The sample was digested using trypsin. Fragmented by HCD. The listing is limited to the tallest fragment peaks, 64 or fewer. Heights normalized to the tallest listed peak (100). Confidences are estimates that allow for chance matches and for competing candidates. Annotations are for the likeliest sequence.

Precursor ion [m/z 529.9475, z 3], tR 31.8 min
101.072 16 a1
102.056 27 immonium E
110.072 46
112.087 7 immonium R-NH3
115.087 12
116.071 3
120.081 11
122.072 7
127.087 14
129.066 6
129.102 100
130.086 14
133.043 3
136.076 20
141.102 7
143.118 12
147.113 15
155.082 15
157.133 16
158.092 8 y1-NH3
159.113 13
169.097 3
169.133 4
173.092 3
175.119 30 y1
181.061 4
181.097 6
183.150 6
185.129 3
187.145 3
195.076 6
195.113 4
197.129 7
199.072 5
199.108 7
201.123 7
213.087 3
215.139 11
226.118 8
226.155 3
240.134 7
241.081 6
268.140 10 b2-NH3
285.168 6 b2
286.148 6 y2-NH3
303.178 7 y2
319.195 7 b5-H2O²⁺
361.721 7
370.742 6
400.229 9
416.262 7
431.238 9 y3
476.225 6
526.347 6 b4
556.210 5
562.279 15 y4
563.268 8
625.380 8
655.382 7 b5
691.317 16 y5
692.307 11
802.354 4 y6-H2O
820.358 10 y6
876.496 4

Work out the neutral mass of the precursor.
Take the m/z, subtract 1.00728, multiply what remains by 3, and you get 1586.821 Da.

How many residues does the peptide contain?
The peptide has 12 residues.

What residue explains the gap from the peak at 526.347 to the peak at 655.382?
The peaks are 129.035 apart, matching glutamate (E) with residue mass 129.043.

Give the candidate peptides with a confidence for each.
QRIKELEEMQQR
Confidence: firm, 99%
Could also be: none

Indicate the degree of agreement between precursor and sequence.
With a calculated m/z of 529.9472, the error comes to +0.5 ppm.